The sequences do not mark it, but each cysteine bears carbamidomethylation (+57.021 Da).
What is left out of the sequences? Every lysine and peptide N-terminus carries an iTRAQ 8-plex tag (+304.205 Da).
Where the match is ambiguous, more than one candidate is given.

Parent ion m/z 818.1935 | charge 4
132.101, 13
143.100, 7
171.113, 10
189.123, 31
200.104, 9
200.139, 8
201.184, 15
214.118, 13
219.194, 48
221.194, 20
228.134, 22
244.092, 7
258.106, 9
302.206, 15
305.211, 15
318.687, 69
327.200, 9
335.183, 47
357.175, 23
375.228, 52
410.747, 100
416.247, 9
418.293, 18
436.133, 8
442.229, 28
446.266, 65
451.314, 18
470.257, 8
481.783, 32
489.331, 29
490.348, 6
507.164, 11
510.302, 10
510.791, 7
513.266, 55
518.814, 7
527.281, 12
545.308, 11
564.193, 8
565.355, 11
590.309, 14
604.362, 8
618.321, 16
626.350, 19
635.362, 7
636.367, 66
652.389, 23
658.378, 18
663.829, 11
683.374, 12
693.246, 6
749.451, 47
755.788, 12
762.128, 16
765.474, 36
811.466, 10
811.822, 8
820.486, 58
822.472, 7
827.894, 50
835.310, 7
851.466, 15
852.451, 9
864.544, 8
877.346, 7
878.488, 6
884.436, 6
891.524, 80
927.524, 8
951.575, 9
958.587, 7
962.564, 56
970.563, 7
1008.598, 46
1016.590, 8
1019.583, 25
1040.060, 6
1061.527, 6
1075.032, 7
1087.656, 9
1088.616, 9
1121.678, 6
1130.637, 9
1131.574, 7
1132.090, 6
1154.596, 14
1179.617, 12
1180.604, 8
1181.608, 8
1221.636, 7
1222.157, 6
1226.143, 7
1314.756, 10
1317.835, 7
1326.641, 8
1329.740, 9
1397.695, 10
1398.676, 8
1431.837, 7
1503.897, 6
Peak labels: 132.101 y1 +L; 189.123 y2 +G; 302.206 y3 +L; 416.247 y4 +N; 658.378 y6 +LE; 1431.837 y11; 1154.596 y19 2+; 418.293 b1 +L; 489.331 b2 +A; 636.367 b3 +M[Oxidation]; 749.451 b4 +L; 820.486 b5 +A; 891.524 b6 +A; 962.564 b7 +A; 1019.583 b8 +G; 1179.617 b9 +C; 1326.641 b10 +M[Oxidation]; 1397.695 b11 +A; 1221.636 b18 2+; 171.113 y2-H2O; 527.281 y5-H2O; 1181.608 y20-NH3 2+; 200.104 int AAG; 214.118 int AAA; 327.200 int LAAA; 357.175 int LEN; 436.133 int AGCM[Oxidation]; 442.229 int AQEL; 470.257 int ILEN; 507.164 int CM[Oxidation]AQ; 305.211 whole tag
What it could be:
  LAM[Oxidation]LAAAGCM[Oxidation]AQELANGKGILENLGL [99%]
Mods: oxidation on M3 and oxidation on M10; Molecular formula: C126[13C]14H241N37[15N]2O43S3; Monoisotopic mass: 3268.7443 Da; Explained intensity: 37%; Backbone bonds with an ion: 18 of 25; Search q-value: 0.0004; Measured neutral mass: 3268.745 Da; Order taken from the database: Q12-A15, N16-K18, G19-I20, L21-E22

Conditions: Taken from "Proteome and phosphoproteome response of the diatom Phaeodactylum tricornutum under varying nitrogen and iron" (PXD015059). Organism(s): Phaeodactylum tricornutum. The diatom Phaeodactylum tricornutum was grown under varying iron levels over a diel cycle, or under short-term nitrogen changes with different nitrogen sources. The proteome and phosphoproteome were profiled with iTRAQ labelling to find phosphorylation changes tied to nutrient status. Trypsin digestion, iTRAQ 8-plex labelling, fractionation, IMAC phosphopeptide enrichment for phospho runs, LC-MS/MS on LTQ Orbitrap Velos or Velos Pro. Sample conditions: material: cells. Proteolysis: trypsin. For these measurements the instrument was LTQ Orbitrap Velos.